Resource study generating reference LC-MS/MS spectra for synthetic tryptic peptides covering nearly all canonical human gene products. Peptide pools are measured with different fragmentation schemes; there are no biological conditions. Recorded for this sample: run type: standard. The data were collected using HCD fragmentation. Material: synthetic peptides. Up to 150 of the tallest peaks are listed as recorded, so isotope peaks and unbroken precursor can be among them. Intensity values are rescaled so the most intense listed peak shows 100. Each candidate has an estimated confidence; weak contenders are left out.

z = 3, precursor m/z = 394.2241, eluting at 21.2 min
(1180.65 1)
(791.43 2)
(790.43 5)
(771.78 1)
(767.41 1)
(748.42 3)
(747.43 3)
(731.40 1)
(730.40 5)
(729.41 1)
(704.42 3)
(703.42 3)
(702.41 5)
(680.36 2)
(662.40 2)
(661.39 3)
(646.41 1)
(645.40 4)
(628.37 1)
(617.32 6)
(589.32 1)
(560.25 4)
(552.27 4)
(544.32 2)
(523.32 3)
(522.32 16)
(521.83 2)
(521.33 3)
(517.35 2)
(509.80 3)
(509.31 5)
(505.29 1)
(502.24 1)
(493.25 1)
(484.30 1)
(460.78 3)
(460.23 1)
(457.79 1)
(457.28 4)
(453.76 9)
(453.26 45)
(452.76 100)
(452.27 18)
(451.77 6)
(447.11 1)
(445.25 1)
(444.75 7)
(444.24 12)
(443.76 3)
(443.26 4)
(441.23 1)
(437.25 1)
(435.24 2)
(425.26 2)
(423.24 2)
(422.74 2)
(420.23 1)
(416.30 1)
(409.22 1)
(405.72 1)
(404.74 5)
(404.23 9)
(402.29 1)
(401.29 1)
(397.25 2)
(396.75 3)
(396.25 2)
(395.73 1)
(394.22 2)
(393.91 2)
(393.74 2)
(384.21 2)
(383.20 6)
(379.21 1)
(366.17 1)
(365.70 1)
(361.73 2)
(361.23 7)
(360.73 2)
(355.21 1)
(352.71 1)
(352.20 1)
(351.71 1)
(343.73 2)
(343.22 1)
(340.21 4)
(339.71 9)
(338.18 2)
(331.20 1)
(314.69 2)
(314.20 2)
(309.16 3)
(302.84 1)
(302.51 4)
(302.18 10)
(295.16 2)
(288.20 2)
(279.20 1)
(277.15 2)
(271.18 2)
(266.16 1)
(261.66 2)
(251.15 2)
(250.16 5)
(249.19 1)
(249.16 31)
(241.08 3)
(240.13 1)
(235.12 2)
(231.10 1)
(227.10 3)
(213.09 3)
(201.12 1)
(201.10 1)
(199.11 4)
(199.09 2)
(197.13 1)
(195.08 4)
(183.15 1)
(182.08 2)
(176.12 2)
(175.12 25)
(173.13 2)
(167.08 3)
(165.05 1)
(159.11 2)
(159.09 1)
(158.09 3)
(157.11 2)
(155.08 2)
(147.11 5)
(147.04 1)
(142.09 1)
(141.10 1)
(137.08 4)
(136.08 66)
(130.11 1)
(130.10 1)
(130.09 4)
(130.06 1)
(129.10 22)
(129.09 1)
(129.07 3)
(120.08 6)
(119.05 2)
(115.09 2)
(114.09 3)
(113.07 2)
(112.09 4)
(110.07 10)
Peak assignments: 452.76 = y7^2; 136.08 = Y immonium; 453.26 = y7^2 isotope; 249.16 = a2; 175.12 = y1; 522.32 = y4; 444.24 = y7-NH3^2; 302.18 = y7^3; 110.07 = H immonium; 404.23 = y6^2; 453.76 = y7^2 2nd isotope; 339.71 = y5^2; 444.75 = y7-NH3^2 isotope; 383.20 = internal-PER; 250.16 = a2 isotope; 790.43 = y6-NH3; 509.31 = y8^2; 730.40 = internal-PERPHL; 404.74 = y6^2 isotope; 199.11 = internal-PE-CO; 137.08 = Y immonium isotope; 302.51 = y7^3 isotope; 112.09 = R-NH3 immonium; 340.21 = y5^2 isotope; 523.32 = y4 isotope; 509.80 = y8^2 isotope; 443.76 = y7-H2O^2; 661.39 = y5-NH3; 227.10 = internal-PE; 158.09 = y1-NH3; 277.15 = b2; 251.15 = internal-HL; 271.18 = y2-NH3; 791.43 = y6-NH3 isotope; 288.20 = y2; 384.21 = internal-PER isotope; 157.11 = y1-H2O; 176.12 = y1 isotope; 425.26 = y3; 261.66 = y4^2; 235.12 = internal-PH; 445.25 = y7-NH3^2 2nd isotope; 505.29 = y4-NH3; 731.40 = internal-PERPHL isotope; 302.84 = y7^3 2nd isotope; 1180.65 = prec
Rank 1: YLPERPHLR
How sure: 99%
Chemical formula: C54H85N17O13
Precursor mass error: -0.7 ppm
Explained intensity: 64%
Backbone bonds with an ion: 8 of 8
Observed mass: 1179.650 Da